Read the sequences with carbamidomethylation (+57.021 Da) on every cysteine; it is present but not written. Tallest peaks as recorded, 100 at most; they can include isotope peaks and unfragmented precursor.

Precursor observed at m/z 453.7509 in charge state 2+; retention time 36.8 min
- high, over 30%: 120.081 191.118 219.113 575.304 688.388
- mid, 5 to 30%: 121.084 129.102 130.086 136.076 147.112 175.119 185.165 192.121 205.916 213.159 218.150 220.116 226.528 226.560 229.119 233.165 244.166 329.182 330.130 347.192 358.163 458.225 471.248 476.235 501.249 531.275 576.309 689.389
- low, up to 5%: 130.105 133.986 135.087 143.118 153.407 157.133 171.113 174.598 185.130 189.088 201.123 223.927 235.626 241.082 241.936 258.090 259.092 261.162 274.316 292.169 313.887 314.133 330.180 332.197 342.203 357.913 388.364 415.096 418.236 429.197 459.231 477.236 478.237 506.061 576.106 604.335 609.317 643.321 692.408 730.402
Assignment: AFLVEEAK
Certainty: 99%
Calculated monoisotopic mass: 905.4858 Da; Mass error: +1.6 ppm; Bond coverage: 7 of 7; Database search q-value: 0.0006; Order taken from the database: none
Assigned peaks:
147.112 → y1 +K
218.150 → y2 +A
347.192 → y3 +E
476.235 → y4 +E
575.304 → y5 +V
688.388 → y6 +L
418.236 → y7++ +F
219.113 → b2 +AF
332.197 → b3 +L
129.102 → y1-H2O
130.086 → y1-NH3
201.123 → y2-NH3
329.182 → y3-H2O
458.225 → y4-H2O
191.118 → a2
185.165 → internal-LV-CO
213.159 → internal-LV
229.119 → internal-VE
233.165 → internal-FL-CO
241.082 → internal-EE-H2O
259.092 → internal-EE
261.162 → internal-FL
330.130 → internal-EEA
342.203 → internal-LVE
358.163 → internal-VEE
429.197 → internal-VEEA
471.248 → internal-LVEE
120.081 → imm F
121.084 → imm F isotope
130.105 → y1-H2O isotope
192.121 → a2 isotope
220.116 → b2 isotope
459.231 → y4-H2O isotope
477.236 → y4 isotope
478.237 → y4 2nd isotope
576.309 → y5 isotope
689.389 → y6 isotope

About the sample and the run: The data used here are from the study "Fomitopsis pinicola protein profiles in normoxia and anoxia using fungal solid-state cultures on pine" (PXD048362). Origin (species): Fomitopsis pinicola. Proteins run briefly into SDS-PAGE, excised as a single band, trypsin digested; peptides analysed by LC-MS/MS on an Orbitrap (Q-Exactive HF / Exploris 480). Enzyme used for proteolysis: trypsin. Mass spectrometer used: Orbitrap Exploris 480.